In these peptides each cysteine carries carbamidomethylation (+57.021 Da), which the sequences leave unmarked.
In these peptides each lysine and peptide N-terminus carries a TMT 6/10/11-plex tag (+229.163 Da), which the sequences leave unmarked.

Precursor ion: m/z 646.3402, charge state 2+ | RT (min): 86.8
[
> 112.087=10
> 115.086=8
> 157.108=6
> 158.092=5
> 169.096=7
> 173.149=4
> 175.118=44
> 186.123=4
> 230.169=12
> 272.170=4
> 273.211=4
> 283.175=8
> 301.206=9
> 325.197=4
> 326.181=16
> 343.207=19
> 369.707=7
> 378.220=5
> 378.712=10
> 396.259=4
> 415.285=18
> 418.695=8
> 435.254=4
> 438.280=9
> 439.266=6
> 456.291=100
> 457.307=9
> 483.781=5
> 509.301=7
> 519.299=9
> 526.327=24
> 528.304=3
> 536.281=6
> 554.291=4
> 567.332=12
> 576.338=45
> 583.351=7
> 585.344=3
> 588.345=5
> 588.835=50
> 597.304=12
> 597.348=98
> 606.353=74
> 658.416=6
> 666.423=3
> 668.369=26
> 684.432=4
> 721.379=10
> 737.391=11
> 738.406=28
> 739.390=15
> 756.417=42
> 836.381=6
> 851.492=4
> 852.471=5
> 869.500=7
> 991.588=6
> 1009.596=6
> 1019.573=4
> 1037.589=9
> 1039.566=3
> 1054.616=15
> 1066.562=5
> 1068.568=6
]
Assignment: ARS(+79.97)PDLPAR (99%)
Modified residues: phosphorylation on S3 | Elemental formula: C49[13C]4H92N16[15N]O18P | Precursor mass error: +0.8 ppm | Matched intensity: 52% | Bond coverage: 6 of 8 | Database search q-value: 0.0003 | Protein: DUF4476 domain-containing protein (CHLRE_10g424600v5, A0A2K3D9F4) | Neutral mass: 1290.666 Da | Order not shown by the fragments: P4-D5, P7-A8
Labelled peaks:
456.291 y4
597.348 precursor-H3PO4²⁺
175.118 y1
738.406 b5-H3PO4
668.369 y6
526.327 b3-H3PO4
343.207 y3
326.181 y3-NH3
230.169 cleaved tag
737.391 y7-H3PO4
112.087 imm. R-NH3
457.307 b2
438.280 y4-H2O
301.206 b1
418.695 b5²⁺
169.096 internal PA
369.707 b5-H3PO4²⁺
439.266 y4-NH3
836.381 b5
157.108 y1-H2O
158.092 y1-NH3
851.492 b6-H3PO4
1019.573 b8-H3PO4
325.197 y3-H2O
273.211 a1
554.291 y5-NH3

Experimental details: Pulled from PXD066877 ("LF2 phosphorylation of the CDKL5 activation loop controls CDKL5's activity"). Sample organism: Chlamydomonas reinhardtii. Proteins were subjected to digestion with trypsin. The data were collected using HCD fragmentation.